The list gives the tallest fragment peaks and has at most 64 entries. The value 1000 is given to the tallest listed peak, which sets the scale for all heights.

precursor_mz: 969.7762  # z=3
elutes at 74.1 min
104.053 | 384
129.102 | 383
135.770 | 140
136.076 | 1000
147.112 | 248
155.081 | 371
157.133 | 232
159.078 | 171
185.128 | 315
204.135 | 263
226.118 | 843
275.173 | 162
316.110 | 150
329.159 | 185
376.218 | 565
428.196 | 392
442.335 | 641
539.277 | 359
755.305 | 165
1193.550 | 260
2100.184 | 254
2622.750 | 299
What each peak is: {"147.112": "y1+ +K", "204.135": "y2+ +G", "275.173": "y3+ +A", "376.218": "y4+ +T", "539.277": "y5+ +Y", "185.128": "b2+ +LA", "1193.550": "b11+", "129.102": "y1-H2O+", "157.133": "a2+", "155.081": "internal-PG", "159.078": "internal-TG", "226.118": "internal-PGA", "428.196": "internal-PGAMA", "104.053": "imm(M)", "136.076": "imm(Y)"}
Proposed peptides:
* LAEDYYNVPGAMALAATGDEMNAYTAGK (prob. 0.90)
Modifications: none
Monoisotopic mass: 2906.3103 Da
Error: -1.2 ppm
Matched intensity: 76%
Bonds covered: 7 of 27
From protein: Glycoside hydrolase family 3 N-terminal domain-containing protein (HMPREF9195_02021, A0AA87NL36)
Protein positions: 85-112
Observed mass: 2906.307 Da
Stretches of unproven order: L1-A2, E3-A11, M12-A23

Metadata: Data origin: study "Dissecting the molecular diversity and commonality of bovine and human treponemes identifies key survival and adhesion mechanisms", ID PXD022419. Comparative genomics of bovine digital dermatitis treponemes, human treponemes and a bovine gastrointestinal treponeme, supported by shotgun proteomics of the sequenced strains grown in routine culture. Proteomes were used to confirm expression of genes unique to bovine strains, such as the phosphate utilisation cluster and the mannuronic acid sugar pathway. Sample details: material: cell pellet. The protease here was trypsin. Tandem mass spectra were obtained on Q Exactive.